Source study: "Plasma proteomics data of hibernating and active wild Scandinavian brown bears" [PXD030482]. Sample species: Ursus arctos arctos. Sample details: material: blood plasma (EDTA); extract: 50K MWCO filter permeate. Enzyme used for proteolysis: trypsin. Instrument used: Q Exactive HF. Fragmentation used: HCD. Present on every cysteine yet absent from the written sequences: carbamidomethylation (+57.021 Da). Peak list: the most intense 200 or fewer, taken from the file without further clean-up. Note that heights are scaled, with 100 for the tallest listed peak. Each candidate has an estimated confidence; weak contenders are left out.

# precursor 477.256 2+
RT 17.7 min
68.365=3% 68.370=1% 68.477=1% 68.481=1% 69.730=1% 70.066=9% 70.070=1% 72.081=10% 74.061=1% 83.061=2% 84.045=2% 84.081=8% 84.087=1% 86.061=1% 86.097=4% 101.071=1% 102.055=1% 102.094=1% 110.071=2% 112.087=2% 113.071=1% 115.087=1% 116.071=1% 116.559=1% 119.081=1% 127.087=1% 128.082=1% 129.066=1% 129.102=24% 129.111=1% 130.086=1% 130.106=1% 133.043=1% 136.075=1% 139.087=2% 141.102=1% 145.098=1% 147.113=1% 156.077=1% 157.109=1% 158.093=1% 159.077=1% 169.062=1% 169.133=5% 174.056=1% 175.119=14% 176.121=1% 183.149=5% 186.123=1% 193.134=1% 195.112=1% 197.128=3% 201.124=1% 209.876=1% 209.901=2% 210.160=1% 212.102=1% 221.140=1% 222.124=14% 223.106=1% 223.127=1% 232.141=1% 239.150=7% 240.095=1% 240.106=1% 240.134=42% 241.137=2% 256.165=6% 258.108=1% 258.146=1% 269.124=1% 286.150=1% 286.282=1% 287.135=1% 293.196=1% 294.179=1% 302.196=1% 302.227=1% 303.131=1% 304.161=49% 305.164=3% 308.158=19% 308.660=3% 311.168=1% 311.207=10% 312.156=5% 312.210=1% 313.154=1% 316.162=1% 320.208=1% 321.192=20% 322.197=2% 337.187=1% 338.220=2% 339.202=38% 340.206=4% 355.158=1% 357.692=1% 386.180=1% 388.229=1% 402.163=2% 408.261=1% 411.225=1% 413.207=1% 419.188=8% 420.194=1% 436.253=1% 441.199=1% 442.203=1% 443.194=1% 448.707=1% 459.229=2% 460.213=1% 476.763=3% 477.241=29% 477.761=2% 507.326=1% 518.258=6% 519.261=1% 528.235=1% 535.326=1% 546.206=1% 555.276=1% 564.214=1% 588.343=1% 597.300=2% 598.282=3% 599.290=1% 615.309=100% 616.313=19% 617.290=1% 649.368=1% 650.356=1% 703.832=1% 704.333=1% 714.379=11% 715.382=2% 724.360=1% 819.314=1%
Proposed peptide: (pyro)-QKVPVDER (prob. 99%)
Modifications: cyclisation to pyroglutamate on the N-terminus
Theoretical neutral mass: 952.4978 Da
Bonds covered: 6 of 7
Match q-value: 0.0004
Precursor neutral mass: 952.497 Da
Order not fixed by the main ion series: Q1-K2
Peak identities: 70.07 P immonium, 72.08 V immonium, 84.05 a1, 84.08 K-NH3 immonium, 101.07 Q immonium, 102.06 E immonium, 112.09 R-NH3 immonium, 157.11 y1-H2O, 158.09 y1-NH3, 169.13 internal VP-CO, 175.12 y1, 176.12 y1 iso1, 197.13 internal VP, 222.12 b2-H2O, 223.11 b2-NH3, 223.13 b2-H2O iso1, 240.13 b2, 241.14 b2 iso1, 286.15 y2-H2O, 287.14 y2-NH3, 304.16 y2, 305.16 y2 iso1, 308.16 y5++, 308.66 y5++ iso1, 311.21 a3, 312.16 internal PVD, 312.21 a3 iso1, 321.19 b3-H2O, 322.20 b3-H2O iso1, 339.20 b3, 340.21 b3 iso1, 357.69 y6++, 402.16 y3-NH3, 408.26 a4, 411.23 internal VPVD, 419.19 y3, 420.19 y3 iso1, 436.25 b4, 441.20 internal PVDE, 507.33 a5, 518.26 y4, 519.26 y4 iso1, 535.33 b5, 597.30 y5-H2O, 598.28 y5-NH3, 599.29 y5-NH3 iso1, 615.31 y5, 616.31 y5 iso1, 650.36 b6, 714.38 y6, 715.38 y6 iso1